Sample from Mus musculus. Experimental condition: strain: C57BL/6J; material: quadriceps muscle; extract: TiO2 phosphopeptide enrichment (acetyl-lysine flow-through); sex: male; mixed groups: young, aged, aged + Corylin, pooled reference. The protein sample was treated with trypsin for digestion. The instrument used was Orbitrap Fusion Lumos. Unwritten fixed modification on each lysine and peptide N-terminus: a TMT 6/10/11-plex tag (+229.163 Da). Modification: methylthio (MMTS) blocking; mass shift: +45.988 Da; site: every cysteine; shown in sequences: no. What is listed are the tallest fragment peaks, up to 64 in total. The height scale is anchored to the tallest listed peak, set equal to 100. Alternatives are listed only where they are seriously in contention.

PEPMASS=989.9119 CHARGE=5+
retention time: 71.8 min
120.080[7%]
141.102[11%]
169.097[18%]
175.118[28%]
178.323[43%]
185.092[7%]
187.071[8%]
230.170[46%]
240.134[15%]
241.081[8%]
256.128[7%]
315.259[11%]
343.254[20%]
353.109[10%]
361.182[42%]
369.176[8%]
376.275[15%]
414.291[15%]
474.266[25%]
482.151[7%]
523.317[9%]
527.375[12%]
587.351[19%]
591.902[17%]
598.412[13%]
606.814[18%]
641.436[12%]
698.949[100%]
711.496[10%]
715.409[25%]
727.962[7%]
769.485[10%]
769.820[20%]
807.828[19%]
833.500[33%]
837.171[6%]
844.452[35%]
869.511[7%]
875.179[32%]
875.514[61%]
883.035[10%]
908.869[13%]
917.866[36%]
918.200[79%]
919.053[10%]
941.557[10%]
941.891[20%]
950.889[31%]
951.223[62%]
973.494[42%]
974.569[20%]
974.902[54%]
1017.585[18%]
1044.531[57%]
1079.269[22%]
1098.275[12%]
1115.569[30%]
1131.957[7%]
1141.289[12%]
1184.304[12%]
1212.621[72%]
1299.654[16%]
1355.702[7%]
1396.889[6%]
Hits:
  IALALNKVDGPDVALKDSDQVAQS[Phospho]DGEESPAAEEQLLGER (confidence 0.45)
  IALALNKVDGPDVALKDS[Phospho]DQVAQSDGEESPAAEEQLLGER (confidence 0.40)
  IALALNKVDGPDVALKDSDQVAQSDGEES[Phospho]PAAEEQLLGER (confidence 0.10)
Species: Mus musculus
Marked peaks for the first candidate:
int. PA-CO: 141.102
int. PA: 169.097
y1: 175.118
int. SP: 185.092
int. GE: 187.071
whole tag: 230.170
int. PAA: 240.134
int. SPA: 256.128
a1: 315.259
b1: 343.254
y3: 361.182
int. VDGP: 369.176
b2: 414.291
y4: 474.266
b3: 527.375
y5: 587.351
b7++: 591.902
b4: 598.412
y11++: 606.814
b8++: 641.436
b9++: 698.949
b5: 711.496
y6: 715.409
b16+++: 769.485
b16+++ isotope: 769.820
b17+++: 807.828
b12++: 833.500
y7: 844.452
b19+++: 875.179
b19+++ isotope: 875.514
b13++: 883.035
b20+++: 917.866
b20+++ isotope: 918.200
b21+++: 950.889
b21+++ isotope: 951.223
y8: 973.494
b22+++: 974.569
b22+++ isotope: 974.902
y9: 1044.531
y10: 1115.569
y11: 1212.621
y12: 1299.654
b9: 1396.889